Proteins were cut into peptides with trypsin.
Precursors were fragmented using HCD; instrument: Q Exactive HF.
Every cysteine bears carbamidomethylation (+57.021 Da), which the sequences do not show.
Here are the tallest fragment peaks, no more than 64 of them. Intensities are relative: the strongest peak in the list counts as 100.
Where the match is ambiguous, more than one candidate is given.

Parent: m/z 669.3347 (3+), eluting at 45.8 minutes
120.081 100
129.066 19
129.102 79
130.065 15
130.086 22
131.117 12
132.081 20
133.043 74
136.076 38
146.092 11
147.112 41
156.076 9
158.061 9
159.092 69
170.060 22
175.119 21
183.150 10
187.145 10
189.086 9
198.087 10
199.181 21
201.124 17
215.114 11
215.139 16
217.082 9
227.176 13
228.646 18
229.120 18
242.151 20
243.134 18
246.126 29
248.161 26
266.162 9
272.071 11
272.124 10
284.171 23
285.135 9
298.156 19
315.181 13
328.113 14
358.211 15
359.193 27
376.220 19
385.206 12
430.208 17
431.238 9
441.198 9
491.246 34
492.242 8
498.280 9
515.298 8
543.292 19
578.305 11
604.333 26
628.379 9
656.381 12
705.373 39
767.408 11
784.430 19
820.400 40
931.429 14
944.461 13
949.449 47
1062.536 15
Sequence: WKDILQCLEDTLDQTK
Assignment confidence: 0.99
Other possibilities: none in contention
PTMs: only the fixed ones
Chemical formula: C87H140N22O30S
Precursor error: -0.2 ppm
Neutral mass: 2004.982 Da
Annotation: y(1) +K (147.112); y(2) +T (248.161); y(3) +Q (376.220); y(4) +D (491.246); y(4)++ (246.126); y(5) +L (604.333); y(6) +T (705.373); y(7) +D (820.400); y(8) +E (949.449); y(9) +L (1062.536); b(2) +WK (315.181); b(3) +D (430.208); b(4) +I (543.292); b(5) +L (656.381); b(6) +Q (784.430); b(7) +C (944.461); y(1)-H2O (129.102); y(1)-NH3 (130.086); y(3)-H2O (358.211); y(3)-NH3 (359.193); y(8)-H2O (931.429); b(2)-NH3 (298.156); b(6)-NH3 (767.408); a(4) (515.298); a(5) (628.379); int(TL-CO) (187.145); int(DT-CO) (189.086); int(IL-CO) (199.181); int(DI-CO) (201.124); int(TL) (215.139); int(DT) (217.082); int(IL) (227.176); int(DI) (229.120); int(LQ) (242.151); int(LE) (243.134); immonium C(cam) (133.043); immonium W (159.092)